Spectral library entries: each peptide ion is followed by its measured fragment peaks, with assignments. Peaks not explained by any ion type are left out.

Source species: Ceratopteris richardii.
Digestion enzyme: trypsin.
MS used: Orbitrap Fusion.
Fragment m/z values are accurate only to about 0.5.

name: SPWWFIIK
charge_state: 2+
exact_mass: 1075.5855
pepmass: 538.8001
data:
  159.2: 3  # immonium W
  185.1: 9  # b2
  260.2: 7  # y2
  356.3: 2  # y3-NH3
  371.1: 15  # b3
  373.3: 13  # y3
  374.3: 3  # y3 isotope
  446.9: 100  # y6^2+
  495.4: 83  # y7^2+
  520.2: 39  # y4
  529.6: 31  # p-H2O^2+
  557.2: 6  # b4
  704.2: 6  # b5
  705.3: 4  # b5 isotope
  706.4: 50  # y5
  707.3: 24  # y5 isotope
  817.4: 8  # b6
  892.5: 73  # y6
  893.5: 34  # y6 isotope
  930.4: 18  # b7
  931.4: 7  # b7 isotope
Chance of being right: 99%

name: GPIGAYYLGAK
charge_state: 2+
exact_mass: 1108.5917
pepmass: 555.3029
data:
  240.1: 8  # a3
  268.2: 11  # b3
  325.1: 6  # b4
  368.2: 8  # a5
  393.4: 26  # y7^2+
  396.2: 11  # b5
  478.3: 20  # y9^2+
  714.3: 23  # y6
  715.4: 12  # y6 isotope
  785.4: 20  # y7
  786.5: 8  # y7 isotope
  835.4: 7  # b8
  842.4: 100  # y8
  843.3: 34  # y8 isotope
  955.5: 25  # y9
  956.3: 10  # y9 isotope
Chance of being right: 99%